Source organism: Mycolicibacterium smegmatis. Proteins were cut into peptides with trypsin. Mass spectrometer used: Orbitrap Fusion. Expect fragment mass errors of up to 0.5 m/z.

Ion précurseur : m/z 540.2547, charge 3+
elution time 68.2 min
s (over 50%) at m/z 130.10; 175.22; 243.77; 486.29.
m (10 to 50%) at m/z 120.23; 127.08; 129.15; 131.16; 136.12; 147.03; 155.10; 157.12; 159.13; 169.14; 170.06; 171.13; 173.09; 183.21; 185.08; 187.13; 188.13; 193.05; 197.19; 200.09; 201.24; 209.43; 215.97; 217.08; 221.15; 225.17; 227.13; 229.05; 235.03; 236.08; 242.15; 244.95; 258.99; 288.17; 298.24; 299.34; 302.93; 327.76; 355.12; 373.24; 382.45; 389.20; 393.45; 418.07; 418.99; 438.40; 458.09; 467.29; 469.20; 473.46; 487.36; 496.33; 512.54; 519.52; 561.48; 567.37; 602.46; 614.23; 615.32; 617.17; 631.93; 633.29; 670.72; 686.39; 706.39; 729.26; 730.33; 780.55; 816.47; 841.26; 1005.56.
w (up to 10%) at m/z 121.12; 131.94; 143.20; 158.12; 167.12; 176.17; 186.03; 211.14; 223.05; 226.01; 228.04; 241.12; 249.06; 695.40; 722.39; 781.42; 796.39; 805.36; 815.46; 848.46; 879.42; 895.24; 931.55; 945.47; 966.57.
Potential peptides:
1. LQGWEEFNEPVDR	confident, 99%
Formula: C72H103N19O24
Precursor mass error: -0.0 ppm
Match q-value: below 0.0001
From protein: Methoxy mycolic acid synthase 1 (MSMEG_0913, A0QQX8)
Order taken from the database: L1-Q2, G3-E5, E6-F7, V11-D12
What each peak is: {"imm F": 120.23, "y1-H2O": 157.12, "imm W": 159.13, "y1": 175.22, "b2-NH3": 225.17, "b2": 242.15, "y4^2": 243.77, "y3": 389.20, "b4-H2O": 467.29, "y4": 486.29, "y4+i": 487.36, "b9^2": 567.37, "b5": 614.23, "y5": 615.32, "y6": 729.26, "y6+i": 730.33, "y8": 1005.56}